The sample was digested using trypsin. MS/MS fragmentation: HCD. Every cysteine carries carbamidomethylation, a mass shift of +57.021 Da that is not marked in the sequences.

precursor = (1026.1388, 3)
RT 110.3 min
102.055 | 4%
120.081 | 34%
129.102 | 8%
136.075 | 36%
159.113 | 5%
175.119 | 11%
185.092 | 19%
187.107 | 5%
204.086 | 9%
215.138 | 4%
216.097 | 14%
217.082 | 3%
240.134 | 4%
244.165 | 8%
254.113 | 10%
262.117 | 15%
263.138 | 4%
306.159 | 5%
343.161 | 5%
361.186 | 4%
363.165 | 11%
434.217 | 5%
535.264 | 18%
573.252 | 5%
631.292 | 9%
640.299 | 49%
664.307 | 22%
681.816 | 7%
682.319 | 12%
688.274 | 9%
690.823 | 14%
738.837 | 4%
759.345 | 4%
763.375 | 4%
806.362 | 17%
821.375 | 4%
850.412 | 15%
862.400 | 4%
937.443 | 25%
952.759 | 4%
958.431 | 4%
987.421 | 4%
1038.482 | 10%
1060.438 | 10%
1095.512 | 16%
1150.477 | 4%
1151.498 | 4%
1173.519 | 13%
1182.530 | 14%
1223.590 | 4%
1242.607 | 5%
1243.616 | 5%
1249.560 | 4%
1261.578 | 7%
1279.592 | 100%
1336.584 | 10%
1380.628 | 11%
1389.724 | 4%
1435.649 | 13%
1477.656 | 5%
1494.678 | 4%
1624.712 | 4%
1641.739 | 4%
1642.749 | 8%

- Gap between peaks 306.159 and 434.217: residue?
  Spacing 128.058 -> glutamine (Q), residue mass 128.059.

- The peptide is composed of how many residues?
  29 residues long.

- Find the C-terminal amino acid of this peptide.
  R, arginine.

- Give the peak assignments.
  175.119 y1+ | 306.159 y2+ | 434.217 y3+ | 535.264 y4+ | 664.307 y5+ | 763.375 y6+ | 850.412 y7+ | 937.443 y8+ | 1038.482 y9+ | 1095.512 y10+ | 1182.530 y11+ | 1279.592 y12+ | 640.299 y12++ | 1380.628 y13+ | 690.823 y13++ | 1494.678 y14+ | 1641.739 y15+ | 821.375 y15++ | 187.107 b2+ | 759.345 b8+ | 1060.438 b11+ | 1173.519 b12+ | 1336.584 b13+ | 1435.649 b14+ | 1261.578 y12-H2O+ | 631.292 y12-H2O++ | 681.816 y13-H2O++ | 1477.656 y14-NH3+ | 738.837 y14-H2O++ | 1624.712 y15-NH3+ | 862.400 y16-NH3++ | 159.113 a2+ | 185.092 int(SP) | 216.097 int(NT) | 262.117 int(FN) | 263.138 int(YV) | 343.161 int(TPSG) | 361.186 int(VFN) | 363.165 int(FNT) | 573.252 int(PSSTEA) | 102.055 Imm-E | 120.081 Imm-F | 136.075 Imm-Y | 682.319 y13-H2O++ 13C

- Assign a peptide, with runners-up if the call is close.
  VSPSSTEADGELYVFNTPSGTSSVETQMR
Estimated confidence: high

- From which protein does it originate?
  GRB2-associated-binding protein 1 (GAB1, Q13480), residues 273 to 301.

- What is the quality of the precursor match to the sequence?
  Taking 1026.1399 as the calculated m/z, the error equals -1.1 ppm.

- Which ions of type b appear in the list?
  b2, b8, b11, b12, b13 and b14.

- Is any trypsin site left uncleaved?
  Missed sites: 0.